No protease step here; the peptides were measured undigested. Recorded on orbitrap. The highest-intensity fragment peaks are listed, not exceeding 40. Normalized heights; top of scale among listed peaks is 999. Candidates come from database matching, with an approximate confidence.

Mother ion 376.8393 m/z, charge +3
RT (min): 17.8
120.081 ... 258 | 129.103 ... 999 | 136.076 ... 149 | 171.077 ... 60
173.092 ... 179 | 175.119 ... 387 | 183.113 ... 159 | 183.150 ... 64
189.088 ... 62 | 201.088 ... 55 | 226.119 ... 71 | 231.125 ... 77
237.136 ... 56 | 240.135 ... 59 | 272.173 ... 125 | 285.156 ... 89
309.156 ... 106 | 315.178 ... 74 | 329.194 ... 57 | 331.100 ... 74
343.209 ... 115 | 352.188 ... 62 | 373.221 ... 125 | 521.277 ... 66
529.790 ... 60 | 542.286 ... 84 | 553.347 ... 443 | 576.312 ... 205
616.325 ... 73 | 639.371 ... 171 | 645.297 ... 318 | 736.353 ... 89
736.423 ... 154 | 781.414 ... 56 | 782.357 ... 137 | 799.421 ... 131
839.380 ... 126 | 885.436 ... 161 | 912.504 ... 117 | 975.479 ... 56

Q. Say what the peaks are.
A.
ion	m/z
y1	175.119
y4	542.286
y5	645.297
y6	782.357
y7	839.380
b2	189.088
b2-H2O	171.077

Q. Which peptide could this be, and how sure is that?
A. STTGHCVHMR
Conf.: 99%

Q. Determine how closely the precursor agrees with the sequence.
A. Computed m/z 376.8394, giving -0.3 ppm error.

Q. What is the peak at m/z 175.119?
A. m/z 175.119 is labelled y1, which refers to the last residue (R), charge 1+.

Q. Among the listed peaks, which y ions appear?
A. y1, y4, y5, y6 and y7.

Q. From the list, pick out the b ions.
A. b2.